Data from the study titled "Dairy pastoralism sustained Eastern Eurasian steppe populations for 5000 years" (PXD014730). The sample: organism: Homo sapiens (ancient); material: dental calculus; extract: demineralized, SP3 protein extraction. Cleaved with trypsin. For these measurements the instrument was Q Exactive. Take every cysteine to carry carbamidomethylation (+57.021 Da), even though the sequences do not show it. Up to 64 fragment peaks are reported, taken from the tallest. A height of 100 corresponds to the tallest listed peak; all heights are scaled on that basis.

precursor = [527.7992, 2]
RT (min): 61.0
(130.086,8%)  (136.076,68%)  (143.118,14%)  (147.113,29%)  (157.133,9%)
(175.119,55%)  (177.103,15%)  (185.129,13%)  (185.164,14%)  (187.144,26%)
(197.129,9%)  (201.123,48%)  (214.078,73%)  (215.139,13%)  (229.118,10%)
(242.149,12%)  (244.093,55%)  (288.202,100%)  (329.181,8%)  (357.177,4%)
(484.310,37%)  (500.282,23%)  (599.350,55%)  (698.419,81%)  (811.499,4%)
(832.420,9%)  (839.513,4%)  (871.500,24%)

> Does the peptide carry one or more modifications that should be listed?
No modification to report.

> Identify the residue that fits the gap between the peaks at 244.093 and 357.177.
The separation is 113.084, consistent with leucine or isoleucine (L/I) at residue mass 113.084.

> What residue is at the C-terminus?
Arginine, i.e. R.

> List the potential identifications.
GADIVVPDLR, secure, 99%

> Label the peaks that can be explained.
175.12,y(1)
197.13,internal VP
201.12,internal DI-CO
229.12,internal DI
244.09,b(3)
288.20,y(2)
329.18,a(4)
357.18,b(4)
500.28,y(4)
599.35,y(5)
698.42,y(6)
811.50,y(7)

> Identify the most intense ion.
m/z: 288.202 | Ion: y(2) | Description: the last 2 residues (LR), charge 1+